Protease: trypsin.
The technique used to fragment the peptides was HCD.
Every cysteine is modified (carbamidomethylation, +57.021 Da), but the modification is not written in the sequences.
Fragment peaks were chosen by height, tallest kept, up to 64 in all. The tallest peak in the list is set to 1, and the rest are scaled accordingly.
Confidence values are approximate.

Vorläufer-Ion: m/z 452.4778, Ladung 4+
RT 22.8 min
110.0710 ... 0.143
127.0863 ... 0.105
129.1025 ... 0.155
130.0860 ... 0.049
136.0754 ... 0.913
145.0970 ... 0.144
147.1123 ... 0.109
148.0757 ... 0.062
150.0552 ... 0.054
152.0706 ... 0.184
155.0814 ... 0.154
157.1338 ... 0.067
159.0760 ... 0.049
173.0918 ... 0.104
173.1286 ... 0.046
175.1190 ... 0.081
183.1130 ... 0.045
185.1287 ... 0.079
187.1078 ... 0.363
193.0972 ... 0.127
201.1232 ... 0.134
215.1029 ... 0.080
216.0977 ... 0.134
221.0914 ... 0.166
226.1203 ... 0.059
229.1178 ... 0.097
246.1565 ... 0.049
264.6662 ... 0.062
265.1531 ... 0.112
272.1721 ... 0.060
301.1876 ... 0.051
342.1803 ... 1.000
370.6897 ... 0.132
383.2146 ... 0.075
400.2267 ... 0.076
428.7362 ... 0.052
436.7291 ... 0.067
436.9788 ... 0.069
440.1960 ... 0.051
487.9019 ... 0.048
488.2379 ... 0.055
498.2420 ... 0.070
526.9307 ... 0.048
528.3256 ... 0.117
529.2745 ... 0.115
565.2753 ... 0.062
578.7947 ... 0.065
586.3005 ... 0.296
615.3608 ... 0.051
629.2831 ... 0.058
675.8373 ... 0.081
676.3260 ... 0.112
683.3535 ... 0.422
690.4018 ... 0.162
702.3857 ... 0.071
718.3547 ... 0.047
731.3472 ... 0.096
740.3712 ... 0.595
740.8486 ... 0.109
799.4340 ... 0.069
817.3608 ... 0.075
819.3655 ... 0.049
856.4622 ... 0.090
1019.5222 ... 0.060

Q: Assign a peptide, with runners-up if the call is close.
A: IDVEGHHYGPSSPQRK
Certainty: 99%

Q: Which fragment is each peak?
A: immonium H = 110.0710 | y1-H2O = 129.1025 | y1-NH3 = 130.0860 | immonium Y = 136.0754 | y1 = 147.1123 | a2 = 201.1232 | b2 = 229.1178 | y4++ = 264.6662 | y7++ = 400.2267 | y8++ = 428.7362 | y14+++ = 526.9307 | y4 = 528.3256 | y15+++ = 565.2753 | y10++ = 578.7947 | y5 = 615.3608 | y12++ = 675.8373 | y6 = 702.3857 | y13-H2O++ = 731.3472 | y13++ = 740.3712 | y7 = 799.4340 | y8 = 856.4622 | y9 = 1019.5222

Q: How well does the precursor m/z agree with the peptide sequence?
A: Since the calculated m/z is 452.4775, the error works out to +0.7 ppm.